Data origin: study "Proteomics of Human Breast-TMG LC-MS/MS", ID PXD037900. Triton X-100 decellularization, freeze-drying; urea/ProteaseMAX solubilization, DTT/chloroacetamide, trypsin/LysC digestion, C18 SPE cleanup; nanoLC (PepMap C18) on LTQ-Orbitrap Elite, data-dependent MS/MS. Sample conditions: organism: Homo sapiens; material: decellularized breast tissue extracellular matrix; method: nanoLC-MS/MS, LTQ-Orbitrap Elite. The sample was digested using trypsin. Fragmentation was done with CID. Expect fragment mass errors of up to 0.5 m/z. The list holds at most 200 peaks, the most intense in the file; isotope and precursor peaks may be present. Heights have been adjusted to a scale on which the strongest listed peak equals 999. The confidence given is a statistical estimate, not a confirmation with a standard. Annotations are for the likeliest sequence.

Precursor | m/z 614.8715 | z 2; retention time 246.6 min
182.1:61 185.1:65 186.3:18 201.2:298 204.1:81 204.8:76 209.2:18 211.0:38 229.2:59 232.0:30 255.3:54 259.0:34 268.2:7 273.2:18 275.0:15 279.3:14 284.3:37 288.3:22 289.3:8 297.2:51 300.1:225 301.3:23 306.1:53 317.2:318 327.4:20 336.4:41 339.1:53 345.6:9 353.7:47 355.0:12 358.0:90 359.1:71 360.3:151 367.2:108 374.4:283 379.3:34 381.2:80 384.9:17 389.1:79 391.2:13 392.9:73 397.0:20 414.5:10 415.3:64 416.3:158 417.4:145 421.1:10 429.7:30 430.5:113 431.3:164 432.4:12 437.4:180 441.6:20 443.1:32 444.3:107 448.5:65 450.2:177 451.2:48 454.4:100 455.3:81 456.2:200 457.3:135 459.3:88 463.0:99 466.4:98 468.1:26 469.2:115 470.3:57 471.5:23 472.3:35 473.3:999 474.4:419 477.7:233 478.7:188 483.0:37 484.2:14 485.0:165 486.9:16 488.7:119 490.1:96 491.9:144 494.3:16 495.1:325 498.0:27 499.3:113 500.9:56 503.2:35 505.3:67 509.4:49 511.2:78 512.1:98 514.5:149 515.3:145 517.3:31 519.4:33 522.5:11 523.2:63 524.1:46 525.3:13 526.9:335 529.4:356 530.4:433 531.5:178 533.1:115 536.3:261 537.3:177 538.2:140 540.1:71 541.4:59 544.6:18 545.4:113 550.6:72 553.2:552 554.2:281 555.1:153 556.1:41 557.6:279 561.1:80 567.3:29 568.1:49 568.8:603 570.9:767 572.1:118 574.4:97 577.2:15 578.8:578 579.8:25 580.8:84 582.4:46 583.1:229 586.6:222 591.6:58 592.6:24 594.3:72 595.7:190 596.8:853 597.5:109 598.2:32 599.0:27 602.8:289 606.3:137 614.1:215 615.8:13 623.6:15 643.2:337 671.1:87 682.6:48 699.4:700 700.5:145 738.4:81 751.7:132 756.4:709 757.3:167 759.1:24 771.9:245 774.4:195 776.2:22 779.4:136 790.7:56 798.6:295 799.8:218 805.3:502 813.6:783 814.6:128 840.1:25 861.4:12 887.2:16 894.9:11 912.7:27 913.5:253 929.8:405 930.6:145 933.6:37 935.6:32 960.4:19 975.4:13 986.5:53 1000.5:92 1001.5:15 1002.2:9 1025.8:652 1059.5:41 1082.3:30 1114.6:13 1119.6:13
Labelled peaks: y2 +GK 204.1; y3 +I 317.2; y4 +V 416.3; y5 +G 473.3; y6 +L 586.6; y7 +L 699.4; y8 +V 798.6; y9 +M 929.8; y10 +A 1000.5; y11++ +L 557.6; b2 +DL 229.2; b3 +A 300.1; b4 +M 431.3; b5 +V 530.4; b6 +L 643.2; b7 +L 756.4; b8 +G 813.6; b10 +VI 1025.8; b7-H2O 738.4; a2 201.2; b4 iso1 432.4; y5 iso1 474.4; b5 iso1 531.5; y7 iso1 700.5; b7 iso1 757.3; b8 iso1 814.6; y9 iso1 930.6; y10 iso1 1001.5
First choice: DLAMVLLGVIGK
How sure: high
PTMs: none
Mass error: +1.9 ppm
Share of listed intensity explained: 35%
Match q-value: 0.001
Precursor neutral mass: 1227.728 Da
Order not shown by the fragments: G11-K12